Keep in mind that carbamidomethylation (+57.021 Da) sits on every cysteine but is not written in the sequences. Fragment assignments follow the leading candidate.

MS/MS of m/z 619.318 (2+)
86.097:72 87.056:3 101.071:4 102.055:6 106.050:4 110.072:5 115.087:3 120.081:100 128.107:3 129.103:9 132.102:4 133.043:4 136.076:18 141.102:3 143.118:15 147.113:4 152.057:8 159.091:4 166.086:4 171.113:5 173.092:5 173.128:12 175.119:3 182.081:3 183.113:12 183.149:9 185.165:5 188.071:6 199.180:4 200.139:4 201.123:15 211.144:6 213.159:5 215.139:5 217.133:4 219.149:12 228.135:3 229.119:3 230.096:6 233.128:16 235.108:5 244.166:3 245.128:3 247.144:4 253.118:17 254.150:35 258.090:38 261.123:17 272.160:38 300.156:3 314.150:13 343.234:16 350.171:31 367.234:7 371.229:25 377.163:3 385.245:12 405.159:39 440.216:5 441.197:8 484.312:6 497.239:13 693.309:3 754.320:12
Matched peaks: 86.097 imm L/I | 120.081 imm F | 133.043 imm C(cam) | 136.076 imm Y | 143.118 internal AV-CO | 171.113 internal AV | 173.092 internal TA | 173.128 a2 | 183.113 b2-H2O | 183.149 internal IP-CO | 185.165 internal VI-CO | 201.123 b2 | 211.144 internal IP | 213.159 internal VI | 217.133 internal FP-CO | 230.096 internal PC-CO | 233.128 internal PY-CO | 235.108 y2-H2O | 244.166 a3 | 245.128 internal FP | 253.118 y2 | 254.150 b3-H2O | 258.090 internal PC | 261.123 internal PY | 272.160 b3 | 343.234 a4 | 350.171 y3 | 371.229 b4 | 385.245 internal TAVI | 405.159 internal PCF | 484.312 b5 | 497.239 y4 | 754.320 y6
Best candidate: VTAVIPCFPYA
Match confidence: 99%
Modified residues: only the fixed ones
Molecular formula: C59H88N12O15S
Calculated mass: 1236.6213 Da
Share of listed intensity explained: 80%
Backbone bonds with an ion: 7 of 10
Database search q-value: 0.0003
Residues whose order the peaks leave open: V1-T2, P6-C7, Y10-A11

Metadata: Derived from Mus musculus. Digestion protease: trypsin. Tandem mass spectra were obtained on timsTOF. Fragment peaks have been charge-reduced to 1+ wherever their charge could be determined.